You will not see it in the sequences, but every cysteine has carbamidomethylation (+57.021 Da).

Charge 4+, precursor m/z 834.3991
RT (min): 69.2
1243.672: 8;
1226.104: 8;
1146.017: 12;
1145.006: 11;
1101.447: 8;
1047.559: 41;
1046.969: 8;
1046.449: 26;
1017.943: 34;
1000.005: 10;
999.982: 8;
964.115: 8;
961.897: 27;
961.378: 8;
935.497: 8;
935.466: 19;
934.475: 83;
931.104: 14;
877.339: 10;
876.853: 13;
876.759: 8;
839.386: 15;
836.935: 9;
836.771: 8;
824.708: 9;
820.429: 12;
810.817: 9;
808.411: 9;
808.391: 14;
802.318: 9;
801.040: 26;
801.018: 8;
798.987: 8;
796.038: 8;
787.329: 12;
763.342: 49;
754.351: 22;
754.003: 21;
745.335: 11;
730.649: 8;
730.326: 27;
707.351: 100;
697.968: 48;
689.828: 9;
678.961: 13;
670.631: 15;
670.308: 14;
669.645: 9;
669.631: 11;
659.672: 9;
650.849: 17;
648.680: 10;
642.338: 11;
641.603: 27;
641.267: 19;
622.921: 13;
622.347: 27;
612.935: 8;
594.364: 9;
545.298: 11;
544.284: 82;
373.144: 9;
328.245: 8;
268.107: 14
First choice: HEYIEDVGECHNHMIGIGPVLNIYPWNK
Estimated confidence: 0.90
Modified residues: only the fixed ones | Formula: C150H220N40O43S2 | Error: -0.8 ppm | Cleavages seen: 11 of 27
Peak annotations:
544.284 y4
707.351 y5
820.429 y6
934.475 y7
1047.559 y8
1243.672 y10
622.347 y10^2
650.849 y11^2
787.329 b6
810.817 b13^2
641.267 b16^3
1017.943 b17^2
678.961 b17^3
1046.449 b18^2
697.968 b18^3
730.326 b19^3
763.342 b20^3
801.040 b21^3
876.759 b23^3
931.104 b24^3
642.338 y11-NH3^2
802.318 b13-NH3^2
641.603 b16^3 M+1

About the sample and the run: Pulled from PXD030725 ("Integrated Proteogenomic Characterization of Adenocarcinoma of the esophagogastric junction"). Taxon: Homo sapiens. Sample conditions: material: esophagogastric junction tissue. Proteolysis: trypsin. The peptides were measured on autoflex.